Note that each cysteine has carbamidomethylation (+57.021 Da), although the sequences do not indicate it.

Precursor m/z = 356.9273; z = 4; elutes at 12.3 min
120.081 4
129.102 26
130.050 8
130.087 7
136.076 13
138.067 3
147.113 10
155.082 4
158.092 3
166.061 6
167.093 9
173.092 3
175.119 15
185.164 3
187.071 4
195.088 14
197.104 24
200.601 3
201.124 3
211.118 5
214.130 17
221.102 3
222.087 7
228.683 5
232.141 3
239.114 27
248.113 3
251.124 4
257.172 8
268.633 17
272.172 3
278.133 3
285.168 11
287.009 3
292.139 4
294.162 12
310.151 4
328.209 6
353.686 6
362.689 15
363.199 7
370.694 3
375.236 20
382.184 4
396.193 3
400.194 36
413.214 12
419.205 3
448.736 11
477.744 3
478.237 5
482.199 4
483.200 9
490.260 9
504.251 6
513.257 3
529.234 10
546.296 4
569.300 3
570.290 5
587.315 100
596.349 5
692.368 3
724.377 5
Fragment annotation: 175.119 is y1, 375.236 is y3, 490.260 is y4, 587.315 is y5, 294.162 is y5 2+, 724.377 is y6, 362.689 is y6 2+, 413.214 is y7 2+, 448.736 is y8 2+, 513.257 is y9 2+, 214.130 is b2, 285.168 is b3, 400.194 is b4, 200.601 is b4 2+, 529.234 is b5, 158.092 is y1-NH3, 569.300 is y5-H2O, 570.290 is y5-NH3, 353.686 is y6-H2O 2+, 504.251 is y9-H2O 2+, 197.104 is b2-NH3, 382.184 is b4-H2O, 257.172 is a3, 155.082 is internal AT-H2O, 173.092 is internal AT, 187.071 is internal AD, 201.124 is internal SL, 211.118 is internal TH-CO, 221.102 is internal TH-H2O, 239.114 is internal TH, 292.139 is internal ATH-H2O, 310.151 is internal ATH
Best candidate: GRADEATHPDSLR (firm, 99%)
Modifications: none
Molecular formula: C57H93N21O22
Mass error: -0.2 ppm
Explained intensity: 66%
Cleavages seen: 10 of 12
Neutral mass: 1423.680 Da
Order not fixed by the main ion series: G1-R2, S11-L12

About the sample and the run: For digestion, trypsin was used. Data were collected with HCD fragmentation on Q Exactive HF.